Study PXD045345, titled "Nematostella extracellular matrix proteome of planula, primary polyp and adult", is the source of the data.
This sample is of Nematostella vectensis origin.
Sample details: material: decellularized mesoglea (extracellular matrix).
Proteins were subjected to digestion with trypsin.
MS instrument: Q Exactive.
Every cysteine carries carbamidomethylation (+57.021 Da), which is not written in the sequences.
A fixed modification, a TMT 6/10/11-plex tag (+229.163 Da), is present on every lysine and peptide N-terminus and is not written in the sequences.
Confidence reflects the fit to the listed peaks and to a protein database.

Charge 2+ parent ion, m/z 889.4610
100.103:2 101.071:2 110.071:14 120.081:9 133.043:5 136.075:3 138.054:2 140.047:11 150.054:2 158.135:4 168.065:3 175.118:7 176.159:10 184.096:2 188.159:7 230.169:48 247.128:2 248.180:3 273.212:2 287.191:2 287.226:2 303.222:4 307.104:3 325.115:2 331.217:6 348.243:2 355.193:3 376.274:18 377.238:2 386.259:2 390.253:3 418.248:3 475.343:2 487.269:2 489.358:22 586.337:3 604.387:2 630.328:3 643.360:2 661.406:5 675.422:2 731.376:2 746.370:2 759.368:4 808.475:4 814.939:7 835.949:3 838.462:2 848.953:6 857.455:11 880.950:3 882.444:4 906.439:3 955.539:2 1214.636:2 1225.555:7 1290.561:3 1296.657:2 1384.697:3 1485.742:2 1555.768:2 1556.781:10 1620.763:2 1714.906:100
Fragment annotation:
m/z 376.274: y1
m/z 489.358: y2
m/z 604.387: y3
m/z 661.406: y4
m/z 808.475: y5
m/z 955.539: y6
m/z 331.217: b1
m/z 418.248: b2
m/z 1296.657: y9-64
m/z 630.328: b4-64
m/z 759.368: b5-64
m/z 906.439: b6-64
m/z 1225.555: b9-64
m/z 303.222: a1
m/z 390.253: a2
m/z 857.455: precursor-64^2
m/z 120.081: imm F
m/z 230.169: cleaved tag
Best hit: TSM[Oxidation]EEFFGDLK (0.99)
Chemical formula: C74[13C]8H126N14[15N]2O25S | Precursor error: +3.6 ppm | Intensity explained: 37% | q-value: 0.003 | Protein: Uncharacterized protein (NEMVEDRAFT_v1g171940, A7SLQ1) | Position in protein: 855-865 | Protein's organism: Nematostella vectensis | Neutral mass: 1776.907 Da | Residues the ladder does not order: M3-E5